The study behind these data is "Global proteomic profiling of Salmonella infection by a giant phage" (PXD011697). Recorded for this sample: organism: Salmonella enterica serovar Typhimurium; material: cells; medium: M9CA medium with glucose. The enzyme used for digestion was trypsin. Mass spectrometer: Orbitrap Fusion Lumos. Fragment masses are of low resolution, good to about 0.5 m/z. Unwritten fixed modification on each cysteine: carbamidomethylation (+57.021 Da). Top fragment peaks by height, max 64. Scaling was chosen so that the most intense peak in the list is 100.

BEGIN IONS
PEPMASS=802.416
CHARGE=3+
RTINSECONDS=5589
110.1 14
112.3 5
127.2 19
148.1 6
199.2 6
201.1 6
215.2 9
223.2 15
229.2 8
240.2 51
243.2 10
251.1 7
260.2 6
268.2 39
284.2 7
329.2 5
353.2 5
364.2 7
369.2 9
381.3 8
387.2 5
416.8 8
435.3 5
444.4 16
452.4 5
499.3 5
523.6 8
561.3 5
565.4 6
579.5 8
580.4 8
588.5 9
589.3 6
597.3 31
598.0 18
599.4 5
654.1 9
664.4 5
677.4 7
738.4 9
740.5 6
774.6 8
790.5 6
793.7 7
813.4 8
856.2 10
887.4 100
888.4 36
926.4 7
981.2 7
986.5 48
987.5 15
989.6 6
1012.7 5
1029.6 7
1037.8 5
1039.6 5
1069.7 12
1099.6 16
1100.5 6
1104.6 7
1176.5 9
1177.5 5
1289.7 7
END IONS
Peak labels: 148.1 y1 +E, 790.5 y6, 887.4 y7 +P, 444.4 y7 2+, 986.5 y8 +V, 1099.6 y9 +I, 1069.7 y18 2+, 268.2 b2 +[+26.0157]-QL, 381.3 b3 +I, 416.8 b7 2+, 597.3 b10 2+ +VDM[+15.9949], 654.1 b11 2+ +L, 251.1 b2-NH3, 364.2 b3-NH3, 1029.6 b9-NH3, 588.5 b10-H2O 2+, 1289.7 b11-NH3, 127.2 a1, 240.2 a2, 353.2 a3, 856.2 y14 2+ or b15-H2O 2+, 110.1 imm. H, 888.4 y7 isotope, 987.5 y8 isotope, 1100.5 y9 isotope
Best hit: [+26.0157]-QLINTVHVDM[+15.9949]LIVPLRDEEE, 0.85
PTMs: an acetaldehyde adduct on the N-terminus and oxidation on M10; Monoisotopic mass: 2404.2308 Da; Intensity explained: 64%; Residues the ladder does not order: Q1-L2, N4-H7, V8-M10, L15-E19